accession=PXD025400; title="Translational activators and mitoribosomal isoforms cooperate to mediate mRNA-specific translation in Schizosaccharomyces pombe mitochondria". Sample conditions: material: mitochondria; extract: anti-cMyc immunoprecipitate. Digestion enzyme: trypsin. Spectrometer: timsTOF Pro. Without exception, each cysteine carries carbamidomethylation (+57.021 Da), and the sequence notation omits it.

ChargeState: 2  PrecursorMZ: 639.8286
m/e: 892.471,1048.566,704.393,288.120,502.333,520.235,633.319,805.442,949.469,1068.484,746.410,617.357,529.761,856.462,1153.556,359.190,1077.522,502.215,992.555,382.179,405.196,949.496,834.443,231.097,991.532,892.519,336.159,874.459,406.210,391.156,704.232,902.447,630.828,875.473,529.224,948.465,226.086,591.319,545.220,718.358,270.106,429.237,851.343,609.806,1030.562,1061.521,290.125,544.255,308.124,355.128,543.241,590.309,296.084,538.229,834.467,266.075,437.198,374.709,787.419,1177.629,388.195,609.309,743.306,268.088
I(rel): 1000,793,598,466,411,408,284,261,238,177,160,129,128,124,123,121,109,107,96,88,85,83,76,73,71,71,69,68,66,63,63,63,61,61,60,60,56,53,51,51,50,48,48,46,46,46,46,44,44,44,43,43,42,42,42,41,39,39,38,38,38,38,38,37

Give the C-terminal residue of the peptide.
R (arginine).

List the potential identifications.
TEGVSTSDLITR
Match probability: 0.99

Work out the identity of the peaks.
b2 = 231.097 | b3-H2O = 270.106 | b3 = 288.120 | internal SDLI = 429.237 | y4 = 502.333 | y5 = 617.357 | prec-H2O^2 = 630.828 | y6 = 704.393 | y7-H2O = 787.419 | y7 = 805.442 | y8-H2O = 874.459 | y8 = 892.471 | y9 = 991.532 | y10-H2O = 1030.562 | y10 = 1048.566 | y11 = 1177.629